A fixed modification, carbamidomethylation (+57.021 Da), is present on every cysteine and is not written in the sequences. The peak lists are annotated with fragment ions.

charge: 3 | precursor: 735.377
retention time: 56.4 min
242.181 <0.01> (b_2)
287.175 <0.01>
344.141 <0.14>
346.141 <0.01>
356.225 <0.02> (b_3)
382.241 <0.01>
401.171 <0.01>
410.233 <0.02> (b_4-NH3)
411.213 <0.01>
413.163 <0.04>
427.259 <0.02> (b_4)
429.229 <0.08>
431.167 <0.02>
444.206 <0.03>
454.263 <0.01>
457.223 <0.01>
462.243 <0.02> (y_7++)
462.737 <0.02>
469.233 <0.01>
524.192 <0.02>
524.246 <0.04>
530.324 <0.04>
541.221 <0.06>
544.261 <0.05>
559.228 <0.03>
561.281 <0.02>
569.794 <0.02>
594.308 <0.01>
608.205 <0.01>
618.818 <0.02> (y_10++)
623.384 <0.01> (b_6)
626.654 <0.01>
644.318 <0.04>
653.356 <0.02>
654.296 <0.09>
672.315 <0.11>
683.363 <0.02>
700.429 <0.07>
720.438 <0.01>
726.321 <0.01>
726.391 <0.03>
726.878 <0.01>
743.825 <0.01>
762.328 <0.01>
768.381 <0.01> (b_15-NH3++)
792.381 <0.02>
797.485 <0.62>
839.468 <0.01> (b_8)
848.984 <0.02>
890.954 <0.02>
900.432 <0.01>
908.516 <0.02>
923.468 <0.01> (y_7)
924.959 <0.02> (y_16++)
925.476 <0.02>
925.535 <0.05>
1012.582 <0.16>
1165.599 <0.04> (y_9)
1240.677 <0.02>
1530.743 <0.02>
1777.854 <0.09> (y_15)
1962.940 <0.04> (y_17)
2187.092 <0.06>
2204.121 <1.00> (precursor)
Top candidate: KLNAPVSEEALEGVDKYWR (prob. 0.90)
Mods: none
Elemental formula: C99H154N26O31
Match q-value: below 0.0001
Neutral mass: 2203.109 Da
Residues the ladder does not order: K1-L2, P5-V6, S7-E8, L11-E12, G13-R19
Likely co-fragmented peptide: LDDISQPGIELIR/2 at m/z 734.90, with 344.141 [b_3]; 457.223 [b_4]; 530.324 [y_4]; 544.261 [b_5]; 672.315 [b_6]; 700.429 [y_6]; 797.485 [y_7]; 925.535 [y_8]; 1240.677 [y_11]

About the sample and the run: Digestion enzyme: trypsin.